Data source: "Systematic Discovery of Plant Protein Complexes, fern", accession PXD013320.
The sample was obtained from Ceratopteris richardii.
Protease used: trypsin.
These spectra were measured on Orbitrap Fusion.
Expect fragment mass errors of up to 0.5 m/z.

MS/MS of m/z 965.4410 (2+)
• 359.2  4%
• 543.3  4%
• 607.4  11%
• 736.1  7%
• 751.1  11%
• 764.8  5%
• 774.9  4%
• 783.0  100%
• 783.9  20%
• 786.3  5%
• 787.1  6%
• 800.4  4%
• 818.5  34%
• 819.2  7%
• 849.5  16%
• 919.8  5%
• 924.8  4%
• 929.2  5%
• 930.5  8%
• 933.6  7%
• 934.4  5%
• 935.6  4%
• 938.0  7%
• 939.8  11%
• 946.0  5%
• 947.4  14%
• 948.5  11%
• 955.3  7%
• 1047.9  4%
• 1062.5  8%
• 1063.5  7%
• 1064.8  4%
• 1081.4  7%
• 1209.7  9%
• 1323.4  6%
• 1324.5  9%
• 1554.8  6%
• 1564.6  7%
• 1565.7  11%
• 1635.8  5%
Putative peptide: FFAPEEM(ox)NVLETM(ox)PSR - high, 99%
Modified residues: oxidation on M7 and oxidation on M13
Formula: C84H128N20O28S2
Precursor mass error: +1.4 ppm
Matched intensity: 55%
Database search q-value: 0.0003
Protein: Large ribosomal subunit protein uL10c (KP509_20G078900, A0A8T2SID9)
Taxon: Ceratopteris richardii
Order not fixed by the main ion series: P4-E6, N8-V9, T12-M13, P14-R16
Assigned peaks:
y3 359.2
y5 607.4
y6 736.1
y7 849.5
y9 1062.5
y10 1209.7
y13 1564.6
y13(2+) 783.0
y14 1635.8
y14(2+) 818.5
b9 1081.4
b11 1323.4
y8-H2O 930.5
b13-NH3 1554.8